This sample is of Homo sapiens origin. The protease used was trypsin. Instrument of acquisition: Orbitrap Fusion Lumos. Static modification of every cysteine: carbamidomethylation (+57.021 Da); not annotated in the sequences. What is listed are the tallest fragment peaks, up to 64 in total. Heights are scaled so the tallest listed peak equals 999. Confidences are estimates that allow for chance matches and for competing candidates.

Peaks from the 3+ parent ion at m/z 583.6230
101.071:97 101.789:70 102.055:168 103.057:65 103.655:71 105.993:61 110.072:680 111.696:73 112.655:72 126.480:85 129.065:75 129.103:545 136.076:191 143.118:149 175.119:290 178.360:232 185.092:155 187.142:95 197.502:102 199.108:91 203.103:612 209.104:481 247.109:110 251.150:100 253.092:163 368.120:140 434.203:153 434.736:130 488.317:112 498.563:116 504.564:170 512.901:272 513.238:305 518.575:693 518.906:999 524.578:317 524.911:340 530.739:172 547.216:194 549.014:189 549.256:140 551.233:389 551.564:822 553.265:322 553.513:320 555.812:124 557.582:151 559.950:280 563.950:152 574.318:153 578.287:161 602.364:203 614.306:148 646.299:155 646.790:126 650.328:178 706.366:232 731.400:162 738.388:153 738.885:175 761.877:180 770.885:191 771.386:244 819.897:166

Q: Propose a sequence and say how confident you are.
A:
1) AHELAETEHENTVLR [0.99]

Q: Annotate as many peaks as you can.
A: 175.119 y1 | 488.317 y4 | 602.364 y5 | 731.400 y6 | 434.736 y7^2 | 614.306 y10^2 | 706.366 y12^2 | 770.885 y13^2 | 559.950 y14^3 | 209.104 b2 | 761.877 y13-18^2 | 102.055 imm E | 110.072 imm H | 771.386 y13^2 13C